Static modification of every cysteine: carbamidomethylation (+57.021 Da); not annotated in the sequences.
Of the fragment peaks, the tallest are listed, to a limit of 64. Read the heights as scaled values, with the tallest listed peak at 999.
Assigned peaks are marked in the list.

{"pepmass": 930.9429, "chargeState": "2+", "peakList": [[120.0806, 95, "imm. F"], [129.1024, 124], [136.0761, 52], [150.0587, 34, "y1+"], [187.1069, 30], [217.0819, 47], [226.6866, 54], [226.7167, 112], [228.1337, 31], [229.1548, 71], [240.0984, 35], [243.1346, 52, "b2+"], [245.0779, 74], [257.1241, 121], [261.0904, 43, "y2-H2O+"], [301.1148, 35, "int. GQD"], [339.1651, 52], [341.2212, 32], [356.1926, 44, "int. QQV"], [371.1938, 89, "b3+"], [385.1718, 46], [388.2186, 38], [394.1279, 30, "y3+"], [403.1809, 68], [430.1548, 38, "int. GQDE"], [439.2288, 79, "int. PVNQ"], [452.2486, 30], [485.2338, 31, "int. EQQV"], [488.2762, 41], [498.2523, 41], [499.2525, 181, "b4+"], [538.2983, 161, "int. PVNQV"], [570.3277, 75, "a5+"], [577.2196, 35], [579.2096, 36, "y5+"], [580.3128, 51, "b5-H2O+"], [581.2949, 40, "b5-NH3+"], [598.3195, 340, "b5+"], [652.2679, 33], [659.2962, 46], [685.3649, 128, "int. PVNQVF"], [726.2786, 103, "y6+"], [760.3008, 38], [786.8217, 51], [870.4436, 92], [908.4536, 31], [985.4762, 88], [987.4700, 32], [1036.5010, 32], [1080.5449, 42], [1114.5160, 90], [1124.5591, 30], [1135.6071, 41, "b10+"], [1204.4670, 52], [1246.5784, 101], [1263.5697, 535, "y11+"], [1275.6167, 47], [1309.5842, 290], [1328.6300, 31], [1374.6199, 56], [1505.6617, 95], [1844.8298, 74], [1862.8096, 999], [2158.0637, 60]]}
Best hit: LEQQVPVNQVFGQDEM [99%]
Formula: C80H125N21O28S; Calculated monoisotopic mass: 1859.8724 Da; Precursor error: -0.6 ppm; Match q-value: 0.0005; Protein match: Large ribosomal subunit protein uL3 (RPL3, P39023); Position in protein: 201-216; Taxon: Homo sapiens; Neutral mass: 1859.871 Da

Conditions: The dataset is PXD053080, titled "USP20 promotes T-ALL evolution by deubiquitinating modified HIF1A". Sample from Homo sapiens. Sample details: material: cell lysate immunoprecipitate; genotype: USP20-Flag overexpression; treatment: anti-Flag (USP20-Flag) pull-down. Digestion: trypsin. MS/MS acquired on Orbitrap Exploris 480. Note that fragments of known charge are reported as if singly charged.